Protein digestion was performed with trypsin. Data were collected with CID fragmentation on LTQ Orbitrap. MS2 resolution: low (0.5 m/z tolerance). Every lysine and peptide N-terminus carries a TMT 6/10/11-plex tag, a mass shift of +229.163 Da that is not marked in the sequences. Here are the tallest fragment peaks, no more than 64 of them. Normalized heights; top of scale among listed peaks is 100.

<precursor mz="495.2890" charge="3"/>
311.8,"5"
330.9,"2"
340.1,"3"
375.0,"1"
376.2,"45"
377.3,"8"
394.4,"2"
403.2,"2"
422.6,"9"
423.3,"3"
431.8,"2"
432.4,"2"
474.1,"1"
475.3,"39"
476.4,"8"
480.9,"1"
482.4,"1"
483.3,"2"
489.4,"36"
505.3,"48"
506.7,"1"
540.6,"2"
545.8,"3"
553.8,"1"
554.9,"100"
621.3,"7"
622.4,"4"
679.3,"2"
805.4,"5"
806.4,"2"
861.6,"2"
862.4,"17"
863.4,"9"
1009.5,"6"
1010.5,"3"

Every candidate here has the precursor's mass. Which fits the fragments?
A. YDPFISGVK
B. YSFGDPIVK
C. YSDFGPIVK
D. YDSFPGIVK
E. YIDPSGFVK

Result: E, YIDPSGFVK.

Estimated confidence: near certain
Peak labels:
- y1, 376.2
- y2, 475.3
- y3^2+, 311.8
- y4, 679.3
- y4^2+, 340.1
- y6^2+, 432.4
- b3, 621.3
- b5, 805.4
- b5^2+, 403.2
- b6, 862.4
- b7, 1009.5
- b7^2+, 505.3
- b8^2+, 554.9
- b6-18^2+, 422.6
- b8-18^2+, 545.8
- precursor-18^3+, 489.4
- y1 13C, 377.3
- y2 13C, 476.4
- b5 13C, 806.4
- b7 13C, 1010.5